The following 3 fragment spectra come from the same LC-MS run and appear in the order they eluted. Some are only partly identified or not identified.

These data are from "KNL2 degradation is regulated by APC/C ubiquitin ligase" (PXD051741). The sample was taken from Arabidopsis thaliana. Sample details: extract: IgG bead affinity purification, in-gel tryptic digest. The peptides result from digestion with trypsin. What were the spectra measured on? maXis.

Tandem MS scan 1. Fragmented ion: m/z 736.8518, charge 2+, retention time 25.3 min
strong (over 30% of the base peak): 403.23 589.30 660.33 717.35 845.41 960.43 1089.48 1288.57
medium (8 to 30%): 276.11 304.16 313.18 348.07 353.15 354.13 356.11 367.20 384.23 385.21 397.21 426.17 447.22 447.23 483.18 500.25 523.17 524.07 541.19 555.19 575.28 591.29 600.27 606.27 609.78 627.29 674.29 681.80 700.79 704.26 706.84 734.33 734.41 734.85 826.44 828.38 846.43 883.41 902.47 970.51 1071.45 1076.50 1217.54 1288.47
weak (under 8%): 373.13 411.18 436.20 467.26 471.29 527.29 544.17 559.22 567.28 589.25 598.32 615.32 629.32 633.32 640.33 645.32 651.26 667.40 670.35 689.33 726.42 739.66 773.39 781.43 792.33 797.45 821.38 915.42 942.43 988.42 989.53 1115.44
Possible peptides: {"ENPATSGVQEGVER": "90%"}
Share of listed intensity explained: 19%
From protein: AAA+ ATPase domain-containing protein (AN1_LOCUS5205, A0A654EVY0)
Explained peaks: 717.35 (y6), 589.30 (y5), 403.23 (y3), 304.16 (y2), 600.27 (b6), 615.32 (y12++)

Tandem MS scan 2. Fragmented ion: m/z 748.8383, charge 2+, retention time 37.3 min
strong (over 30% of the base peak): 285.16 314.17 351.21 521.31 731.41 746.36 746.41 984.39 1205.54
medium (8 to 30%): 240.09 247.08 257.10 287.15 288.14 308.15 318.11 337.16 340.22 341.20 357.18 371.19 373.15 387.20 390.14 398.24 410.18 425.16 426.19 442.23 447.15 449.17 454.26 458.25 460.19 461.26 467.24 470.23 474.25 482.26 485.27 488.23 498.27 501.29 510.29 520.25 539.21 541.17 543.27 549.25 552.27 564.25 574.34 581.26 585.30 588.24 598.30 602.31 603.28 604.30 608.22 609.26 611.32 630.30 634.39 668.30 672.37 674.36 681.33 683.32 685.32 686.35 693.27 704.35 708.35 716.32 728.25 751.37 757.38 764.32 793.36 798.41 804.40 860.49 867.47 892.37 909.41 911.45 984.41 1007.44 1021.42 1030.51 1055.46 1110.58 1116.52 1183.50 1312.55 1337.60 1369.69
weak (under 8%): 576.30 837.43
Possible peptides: no confident match

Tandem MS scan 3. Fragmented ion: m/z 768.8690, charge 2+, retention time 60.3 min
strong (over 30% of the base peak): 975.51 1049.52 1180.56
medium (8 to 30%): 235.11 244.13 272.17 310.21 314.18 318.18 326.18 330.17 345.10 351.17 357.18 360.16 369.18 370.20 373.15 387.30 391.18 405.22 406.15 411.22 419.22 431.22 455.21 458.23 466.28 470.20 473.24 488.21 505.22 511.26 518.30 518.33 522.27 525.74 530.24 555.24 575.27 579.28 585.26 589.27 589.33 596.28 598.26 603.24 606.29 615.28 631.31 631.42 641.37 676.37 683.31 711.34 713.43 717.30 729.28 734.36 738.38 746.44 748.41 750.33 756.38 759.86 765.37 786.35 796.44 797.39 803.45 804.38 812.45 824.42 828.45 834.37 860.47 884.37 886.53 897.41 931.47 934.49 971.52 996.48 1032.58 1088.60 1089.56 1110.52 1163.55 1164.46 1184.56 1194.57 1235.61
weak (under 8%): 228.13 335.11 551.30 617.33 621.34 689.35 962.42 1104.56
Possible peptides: {"[Acetyl]-MSGGLDMSLDDIIK": "90%"}
Share of listed intensity explained: 12%
Explained peaks: 1049.52 (y9), 1164.46 (b11), 470.20 (b5-H2O), 803.45 (y7), 603.24 (b6), 934.49 (y8), 759.86 (p-H2O++), 488.21 (b5)